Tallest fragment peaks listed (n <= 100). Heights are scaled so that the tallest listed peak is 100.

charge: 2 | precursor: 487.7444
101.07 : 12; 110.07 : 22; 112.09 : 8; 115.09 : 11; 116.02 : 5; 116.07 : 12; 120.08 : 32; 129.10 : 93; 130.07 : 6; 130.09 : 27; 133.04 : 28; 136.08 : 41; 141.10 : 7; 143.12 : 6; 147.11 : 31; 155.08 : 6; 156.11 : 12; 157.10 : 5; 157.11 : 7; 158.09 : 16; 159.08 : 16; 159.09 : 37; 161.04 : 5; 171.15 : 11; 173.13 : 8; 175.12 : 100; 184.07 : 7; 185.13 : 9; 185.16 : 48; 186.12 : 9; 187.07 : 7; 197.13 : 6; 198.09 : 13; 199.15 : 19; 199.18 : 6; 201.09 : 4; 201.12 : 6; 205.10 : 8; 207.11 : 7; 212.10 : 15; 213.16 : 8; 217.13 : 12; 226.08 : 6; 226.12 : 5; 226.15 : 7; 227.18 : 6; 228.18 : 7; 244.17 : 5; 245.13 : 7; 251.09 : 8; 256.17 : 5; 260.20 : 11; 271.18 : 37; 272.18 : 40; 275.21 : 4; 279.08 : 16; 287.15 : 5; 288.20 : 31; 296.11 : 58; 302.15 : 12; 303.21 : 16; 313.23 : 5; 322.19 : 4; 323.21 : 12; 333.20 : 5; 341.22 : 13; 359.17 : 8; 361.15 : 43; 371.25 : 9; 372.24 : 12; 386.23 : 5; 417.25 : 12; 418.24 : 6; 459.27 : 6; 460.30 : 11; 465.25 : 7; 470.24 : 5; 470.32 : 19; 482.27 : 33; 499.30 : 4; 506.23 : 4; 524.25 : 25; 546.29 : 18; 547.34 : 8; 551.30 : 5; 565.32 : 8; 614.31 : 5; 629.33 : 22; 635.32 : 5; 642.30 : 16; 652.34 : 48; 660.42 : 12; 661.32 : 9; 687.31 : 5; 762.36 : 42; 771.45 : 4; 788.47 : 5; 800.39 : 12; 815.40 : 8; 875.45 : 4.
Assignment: not identified
Neutral mass: 973.474 Da

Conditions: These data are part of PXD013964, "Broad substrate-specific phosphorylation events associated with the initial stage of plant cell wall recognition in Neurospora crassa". This sample is of Neurospora crassa origin. Sample details: strain: FGSC 2489; genotype: wild type; medium: Vogel's salts, pre-grown on 2% sucrose; treatment: D-xylose; dose: 2 mM; time: 2 minute. Protease for the digest: trypsin. Instrument: Q Exactive.